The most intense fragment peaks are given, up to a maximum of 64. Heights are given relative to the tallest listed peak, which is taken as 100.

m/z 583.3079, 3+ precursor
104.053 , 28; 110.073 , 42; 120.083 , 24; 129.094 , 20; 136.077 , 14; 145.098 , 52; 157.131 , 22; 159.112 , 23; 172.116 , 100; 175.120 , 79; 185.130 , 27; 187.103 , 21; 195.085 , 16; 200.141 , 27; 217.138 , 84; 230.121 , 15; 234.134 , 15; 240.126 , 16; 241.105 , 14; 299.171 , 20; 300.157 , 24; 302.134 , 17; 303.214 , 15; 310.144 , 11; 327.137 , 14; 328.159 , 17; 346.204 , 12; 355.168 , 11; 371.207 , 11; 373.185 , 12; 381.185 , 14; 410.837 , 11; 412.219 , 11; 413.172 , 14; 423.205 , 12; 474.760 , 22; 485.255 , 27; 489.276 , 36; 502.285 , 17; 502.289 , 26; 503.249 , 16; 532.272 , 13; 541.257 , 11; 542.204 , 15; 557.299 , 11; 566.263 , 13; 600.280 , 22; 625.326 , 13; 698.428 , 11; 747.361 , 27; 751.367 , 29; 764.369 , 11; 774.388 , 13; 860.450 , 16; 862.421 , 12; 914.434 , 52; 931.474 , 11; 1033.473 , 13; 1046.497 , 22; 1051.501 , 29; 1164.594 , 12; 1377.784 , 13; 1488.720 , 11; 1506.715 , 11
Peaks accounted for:
| m/z | ion |
|---|---|
| 175.120 | y1 +R |
| 303.214 | y2 +K |
| 489.276 | y4 +GE |
| 751.367 | y6 +FD |
| 914.434 | y7 +Y |
| 1051.501 | y8 +H |
| 1164.594 | y9 +L |
| 1033.473 | y8-H2O |
| 145.098 | a2 |
| 299.171 | internal ANI |
| 110.073 | immonium H |
| 120.083 | immonium F |
| 136.077 | immonium Y |
Assignment: TANIALLHYFDGEKR (prob. 99%)
Theoretical neutral mass: 1746.9053 Da | Precursor error: -2.0 ppm | Intensity explained: 30% | Bond coverage: 7 of 14 | Source protein: Large ribosomal subunit protein uL2 (rplB, Q8NT05) | Observed mass: 1746.902 Da

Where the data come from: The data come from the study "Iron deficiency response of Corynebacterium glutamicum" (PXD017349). Taxonomy: Corynebacterium glutamicum ATCC 13032. Recorded for this sample: strain: ATCC 13032; genotype: wild type; material: cells; medium: glucose minimal medium; time: late exponential phase; treatment: regular iron; dose: 36 µM iron. Protease for the digest: trypsin. The measurements were made on TripleTOF 6600.